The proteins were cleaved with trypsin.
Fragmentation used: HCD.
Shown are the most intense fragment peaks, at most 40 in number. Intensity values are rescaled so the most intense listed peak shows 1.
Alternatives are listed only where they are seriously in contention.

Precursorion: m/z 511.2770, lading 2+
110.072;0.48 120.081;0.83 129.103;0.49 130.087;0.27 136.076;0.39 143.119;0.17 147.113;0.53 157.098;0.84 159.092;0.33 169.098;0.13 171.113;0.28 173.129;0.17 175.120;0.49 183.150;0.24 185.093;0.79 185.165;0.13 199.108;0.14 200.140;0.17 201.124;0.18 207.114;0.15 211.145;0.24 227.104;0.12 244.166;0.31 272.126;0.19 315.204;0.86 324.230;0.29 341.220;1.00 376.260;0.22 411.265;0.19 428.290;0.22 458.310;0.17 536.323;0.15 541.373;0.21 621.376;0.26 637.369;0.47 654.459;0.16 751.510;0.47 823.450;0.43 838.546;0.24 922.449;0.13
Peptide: TPWTVVYR
Confidence in the match: secure
PTMs: none
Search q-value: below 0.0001
Observed mass: 1020.539 Da
Order taken from the database: T1-P2, V5-Y7
Peak identities: 175.120 y1+ +R | 536.323 y4+ +VVY | 637.369 y5+ +T | 823.450 y6+ +W | 199.108 b2+ +TP | 171.113 a2+ | 136.076 imm(Y) | 159.092 imm(W)
Probably co-isolated: SPSPLLLPAK/2 at m/z 511.82, with 147.113 y1+ | 185.093 b2+ | 272.126 b3+ | 315.204 y3+ | 428.290 y4+ | 541.373 y5+ | 654.459 y6+ | 751.510 y7+ | 838.546 y8+